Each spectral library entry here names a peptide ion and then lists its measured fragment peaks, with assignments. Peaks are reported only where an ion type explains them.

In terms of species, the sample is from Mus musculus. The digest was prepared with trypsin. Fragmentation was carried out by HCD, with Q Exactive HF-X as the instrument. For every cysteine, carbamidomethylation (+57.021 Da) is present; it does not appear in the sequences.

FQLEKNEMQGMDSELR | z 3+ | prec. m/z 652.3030
1. 120.08 | 100 = F immonium
2. 175.12 | 15 = y1
3. 244.09 | 4 = NE internal
4. 259.11 | 15 = b2-NH3
5. 276.13 | 44 = b2
6. 288.20 | 21 = y2
7. 372.19 | 4 = b3-NH3
8. 389.22 | 6 = b3
9. 459.21 | 5 = y8-H2O++
10. 499.29 | 15 = QLEK internal
11. 504.28 | 27 = y4
12. 619.30 | 28 = y5
13. 719.33 | 10 = y12++
14. 750.34 | 11 = y6
15. 783.85 | 4 = y13++
16. 784.35 | 4 = y13++ 13C
17. 807.36 | 59 = y7
18. 831.88 | 5 = y14-NH3++
19. 840.38 | 8 = y14++
20. 918.40 | 17 = y8-NH3
21. 935.42 | 21 = y8
22. 1066.46 | 11 = y9
23. 1195.50 | 7 = y10
24. 1309.54 | 13 = y11
Chance of being right: 99%